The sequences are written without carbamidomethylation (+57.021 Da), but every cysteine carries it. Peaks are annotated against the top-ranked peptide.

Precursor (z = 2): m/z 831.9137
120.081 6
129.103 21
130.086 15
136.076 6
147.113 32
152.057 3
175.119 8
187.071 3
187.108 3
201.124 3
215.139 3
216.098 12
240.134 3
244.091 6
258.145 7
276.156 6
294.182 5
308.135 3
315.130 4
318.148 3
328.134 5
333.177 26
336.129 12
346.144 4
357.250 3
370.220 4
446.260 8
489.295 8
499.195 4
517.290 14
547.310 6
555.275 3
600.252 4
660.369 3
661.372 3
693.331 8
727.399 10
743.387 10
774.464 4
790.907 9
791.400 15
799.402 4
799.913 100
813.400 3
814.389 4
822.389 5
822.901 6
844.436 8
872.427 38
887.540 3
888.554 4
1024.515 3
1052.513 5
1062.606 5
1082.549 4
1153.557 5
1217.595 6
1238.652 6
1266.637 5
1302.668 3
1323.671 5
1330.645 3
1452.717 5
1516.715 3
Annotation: 147.113: y(1) +K, 276.156: y(2) +E, 333.177: y(3) +G, 446.260: y(4) +L, 547.310: y(5) +T, 791.400: y(7) +PM[+15.9949], 370.220: b(3) +RVN, 517.290: b(4) +F, 743.387: b(6) +PE, 872.427: b(7) +E, 1330.645: b(11), 1516.715: b(13) +GE, 129.103: y(1)-H2O, 130.086: y(1)-NH3, 258.145: y(2)-H2O, 727.399: y(7)-CH4SO, 1052.513: b(9)-CH4SO, 1323.671: b(12)-CH4SO, 1452.717: b(13)-CH4SO, 489.295: a(4), 844.436: a(7), 799.913: prec-CH4SO^2, 822.901: prec-H2O^2, 328.134: internal PM[+15.9949]T-H2O, 346.144: internal PM[+15.9949]T, 120.081: immonium F
Putative IDs: {"RVNFPEEPM[+15.9949]TLGEK": "very high"}
Modifications: oxidation on M9
Theoretical neutral mass: 1661.8083 Da
Mass error: +2.7 ppm
Matched intensity: 67%
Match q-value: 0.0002
Protein match: LDL receptor repeat-containing protein egg-1 (egg-1, Q09967)
Organism: Caenorhabditis elegans
Stretches of unproven order: R1-N3, P5-E6, P8-M9

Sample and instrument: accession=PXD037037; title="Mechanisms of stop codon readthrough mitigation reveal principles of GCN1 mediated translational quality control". Organisms in this study: Caenorhabditis elegans and Homo sapiens. Protease for the digest: trypsin. MS2 spectra: HCD, acquired on Q Exactive HF.